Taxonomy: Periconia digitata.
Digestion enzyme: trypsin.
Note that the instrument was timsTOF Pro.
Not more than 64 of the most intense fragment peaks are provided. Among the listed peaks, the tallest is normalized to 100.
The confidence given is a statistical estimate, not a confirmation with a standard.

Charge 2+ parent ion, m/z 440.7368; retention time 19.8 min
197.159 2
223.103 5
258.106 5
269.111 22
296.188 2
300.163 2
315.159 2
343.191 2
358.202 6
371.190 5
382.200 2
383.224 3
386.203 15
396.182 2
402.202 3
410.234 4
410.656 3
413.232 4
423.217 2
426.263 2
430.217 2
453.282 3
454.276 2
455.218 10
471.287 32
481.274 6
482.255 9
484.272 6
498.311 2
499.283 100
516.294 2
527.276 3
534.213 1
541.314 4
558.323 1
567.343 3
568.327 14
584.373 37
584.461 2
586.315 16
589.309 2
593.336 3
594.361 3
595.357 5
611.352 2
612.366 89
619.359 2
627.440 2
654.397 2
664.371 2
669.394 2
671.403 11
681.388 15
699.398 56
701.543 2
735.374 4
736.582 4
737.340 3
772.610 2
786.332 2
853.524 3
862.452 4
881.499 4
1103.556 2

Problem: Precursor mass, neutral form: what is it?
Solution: 879.459 Da, obtained as 2 × (m/z − 1.00728).

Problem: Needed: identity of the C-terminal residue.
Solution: Y = tyrosine.

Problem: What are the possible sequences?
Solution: KADAIISY (prob. 0.95)

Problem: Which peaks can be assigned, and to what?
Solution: [(258.11, "int. ADA"), (269.11, "y2"), (371.19, "int. ADAI"), (386.20, "b4"), (471.29, "a5"), (481.27, "b5-H2O"), (482.26, "b5-NH3"), (499.28, "b5"), (584.37, "a6"), (594.36, "b6-H2O"), (612.37, "b6"), (671.40, "a7"), (681.39, "b7-H2O"), (699.40, "b7")]